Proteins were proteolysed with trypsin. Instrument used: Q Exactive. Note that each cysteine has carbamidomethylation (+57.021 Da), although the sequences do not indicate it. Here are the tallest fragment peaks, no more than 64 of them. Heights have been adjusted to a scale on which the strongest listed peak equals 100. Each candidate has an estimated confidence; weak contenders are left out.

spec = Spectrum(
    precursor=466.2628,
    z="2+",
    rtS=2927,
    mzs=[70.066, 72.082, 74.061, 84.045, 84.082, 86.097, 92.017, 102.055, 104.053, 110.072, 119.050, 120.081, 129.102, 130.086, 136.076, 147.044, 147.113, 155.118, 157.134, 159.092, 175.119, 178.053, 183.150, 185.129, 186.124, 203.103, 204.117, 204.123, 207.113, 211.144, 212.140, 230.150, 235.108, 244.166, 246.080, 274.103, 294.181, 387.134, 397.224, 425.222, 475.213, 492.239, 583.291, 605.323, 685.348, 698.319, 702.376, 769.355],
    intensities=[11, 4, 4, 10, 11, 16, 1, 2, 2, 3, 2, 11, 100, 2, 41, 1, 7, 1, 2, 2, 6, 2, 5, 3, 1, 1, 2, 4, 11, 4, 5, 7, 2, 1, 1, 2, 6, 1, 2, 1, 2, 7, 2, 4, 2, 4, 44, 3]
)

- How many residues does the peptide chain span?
  It has 7 residues.

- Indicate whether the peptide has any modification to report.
  No, there is none to report.

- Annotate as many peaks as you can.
  175.119: y1 +R; 492.239: y3 +WM; 605.323: y4 +L; 702.376: y5 +P; 230.150: b2 +TK; 475.213: y3-NH3; 685.348: y5-NH3; 212.140: b2-H2O; 74.061: a1; 397.224: int PLW; 70.066: imm(P); 84.082: imm(K-NH3); 86.097: imm(L/I); 104.053: imm(M); 159.092: imm(W)

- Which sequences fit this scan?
  TKPLWMR
Chance of being right: 95%

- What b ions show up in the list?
  b2.